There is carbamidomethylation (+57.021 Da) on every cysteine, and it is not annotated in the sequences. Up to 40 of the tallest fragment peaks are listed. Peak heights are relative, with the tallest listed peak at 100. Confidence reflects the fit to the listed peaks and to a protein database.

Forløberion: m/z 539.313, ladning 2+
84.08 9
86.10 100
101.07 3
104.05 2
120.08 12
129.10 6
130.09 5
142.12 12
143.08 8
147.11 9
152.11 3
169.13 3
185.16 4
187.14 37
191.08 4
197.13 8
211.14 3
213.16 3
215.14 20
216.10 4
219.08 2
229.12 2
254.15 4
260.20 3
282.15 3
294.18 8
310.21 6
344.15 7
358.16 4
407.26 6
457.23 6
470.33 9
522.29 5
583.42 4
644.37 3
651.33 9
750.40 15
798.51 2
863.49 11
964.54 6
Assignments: {"84.08": "imm K-NH3", "86.10": "imm L/I", "120.08": "imm F", "129.10": "y1-H2O", "130.09": "y1-NH3", "147.11": "y1", "185.16": "IV-CO internal", "187.14": "a2", "197.13": "b2-H2O", "213.16": "IV internal", "215.14": "b2", "229.12": "VE internal", "294.18": "y2", "310.21": "b3-H2O", "344.15": "VED internal", "358.16": "EDL internal", "407.26": "y3", "457.23": "IVED internal", "522.29": "y4", "651.33": "y5", "750.40": "y6", "863.49": "y7", "964.54": "y8"}
Assignment: ITIVEDLFK
How sure: high
Mods: none; Cleavages seen: 8 of 8; Taxon: Dicentrarchus labrax

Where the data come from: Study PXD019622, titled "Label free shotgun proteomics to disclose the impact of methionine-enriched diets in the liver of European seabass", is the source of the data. The material is from Dicentrarchus labrax. The enzyme used for digestion was trypsin. Source instrument: Q Exactive.